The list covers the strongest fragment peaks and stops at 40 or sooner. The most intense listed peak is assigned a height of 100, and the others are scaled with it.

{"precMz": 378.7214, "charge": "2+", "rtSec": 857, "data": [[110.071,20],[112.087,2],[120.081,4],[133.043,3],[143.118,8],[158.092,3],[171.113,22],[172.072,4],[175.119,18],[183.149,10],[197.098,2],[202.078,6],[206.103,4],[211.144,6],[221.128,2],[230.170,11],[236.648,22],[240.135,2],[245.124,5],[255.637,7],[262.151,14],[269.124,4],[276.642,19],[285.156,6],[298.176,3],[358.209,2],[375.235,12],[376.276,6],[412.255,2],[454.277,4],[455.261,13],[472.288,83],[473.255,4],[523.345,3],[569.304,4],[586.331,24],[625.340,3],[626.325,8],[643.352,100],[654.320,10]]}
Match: IGNPLSR, very high, 99%
Modifications: none; Molecular formula: C32H57N11O10; Calculated mass: 755.4290 Da; Precursor error: -1.0 ppm; Matched intensity: 78%; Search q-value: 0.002; Stretches of unproven order: none
Assignments: 643.352 -> y6, 472.288 -> y4, 586.331 -> y5, 171.113 -> b2, 236.648 -> y4++, 175.119 -> y1, 262.151 -> y2, 455.261 -> y4-NH3, 375.235 -> y3, 183.149 -> int(PL-CO), 626.325 -> y6-NH3, 143.118 -> a2, 285.156 -> b3, 211.144 -> int(PL), 245.124 -> y2-NH3, 569.304 -> y5-NH3, 454.277 -> y4-H2O, 269.124 -> int(GNP), 172.072 -> int(GN), 625.340 -> y6-H2O, 298.176 -> int(PLS), 158.092 -> y1-NH3, 112.087 -> immonium R-NH3, 358.209 -> y3-NH3

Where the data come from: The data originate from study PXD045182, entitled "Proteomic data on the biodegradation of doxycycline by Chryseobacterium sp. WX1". The sample was prepared from Chryseobacterium sp. P567. Experimental condition: strain: WX1; material: cells; time: 24 h; medium: doxycycline degradation medium. Proteolytic enzyme: trypsin. These are HCD spectra acquired on Orbitrap Exploris 480.